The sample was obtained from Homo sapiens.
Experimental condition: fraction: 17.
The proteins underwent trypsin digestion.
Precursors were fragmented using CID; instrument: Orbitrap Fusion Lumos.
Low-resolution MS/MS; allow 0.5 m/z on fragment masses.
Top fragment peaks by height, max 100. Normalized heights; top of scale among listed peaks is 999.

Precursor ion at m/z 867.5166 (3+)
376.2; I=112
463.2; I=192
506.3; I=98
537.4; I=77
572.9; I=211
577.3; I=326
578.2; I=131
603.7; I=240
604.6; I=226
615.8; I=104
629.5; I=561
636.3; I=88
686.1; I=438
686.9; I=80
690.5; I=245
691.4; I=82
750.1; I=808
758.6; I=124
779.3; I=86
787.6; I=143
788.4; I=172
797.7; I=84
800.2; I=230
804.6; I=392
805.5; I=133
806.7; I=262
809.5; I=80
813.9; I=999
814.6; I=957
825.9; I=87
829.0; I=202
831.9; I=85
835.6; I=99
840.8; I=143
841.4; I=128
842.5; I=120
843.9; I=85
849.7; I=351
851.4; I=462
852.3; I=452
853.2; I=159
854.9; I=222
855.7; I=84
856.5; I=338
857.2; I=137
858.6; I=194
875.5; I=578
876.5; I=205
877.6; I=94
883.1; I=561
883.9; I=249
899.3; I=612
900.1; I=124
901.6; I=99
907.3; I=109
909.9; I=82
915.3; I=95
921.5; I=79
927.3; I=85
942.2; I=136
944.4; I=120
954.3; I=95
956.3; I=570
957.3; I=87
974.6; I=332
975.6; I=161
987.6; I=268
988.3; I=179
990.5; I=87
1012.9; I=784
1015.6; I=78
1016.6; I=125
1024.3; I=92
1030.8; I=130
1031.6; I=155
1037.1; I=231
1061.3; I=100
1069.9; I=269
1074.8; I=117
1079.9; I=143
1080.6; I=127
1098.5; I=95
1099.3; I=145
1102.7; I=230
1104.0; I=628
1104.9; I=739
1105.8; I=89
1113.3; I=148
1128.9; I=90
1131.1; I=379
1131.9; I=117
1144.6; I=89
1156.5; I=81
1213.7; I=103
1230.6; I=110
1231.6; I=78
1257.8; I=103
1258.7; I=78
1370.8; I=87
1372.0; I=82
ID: [TMT6plex]-DK[TMT6plex]NSLGAILQQVANLNSK[TMT6plex], 99%
Molecular formula: C105[13C]12H201N28[15N]3O34
Precursor mass error: +0.5 ppm
Bond coverage: 15 of 17
Species: Homo sapiens
Precursor neutral mass: 2599.528 Da
Assignments: y1 at 376.2; y2 at 463.2; y3 at 577.3; y4 at 690.5; y5 at 804.6; y6 at 875.5; y7 at 974.6; y8 at 1102.7; y9 at 1230.6; y9²⁺ at 615.8; y14²⁺ at 849.7; y17²⁺ at 1128.9; b5 at 1016.6; b6²⁺ at 537.4; b7 at 1144.6; b7²⁺ at 572.9; b8 at 1257.8; b8²⁺ at 629.5; b9 at 1370.8; b9²⁺ at 686.1; b10²⁺ at 750.1; b11²⁺ at 813.9; b13²⁺ at 899.3; b14²⁺ at 956.3; b15²⁺ at 1012.9; b16²⁺ at 1069.9; b17²⁺ at 1113.3; y3 M+1 at 578.2; y4 M+1 at 691.4; y5 M+1 at 805.5; y6 M+1 at 876.5; y7 M+1 at 975.6; y9 M+1 at 1231.6; b8 M+1 at 1258.7; b9 M+1 at 1372.0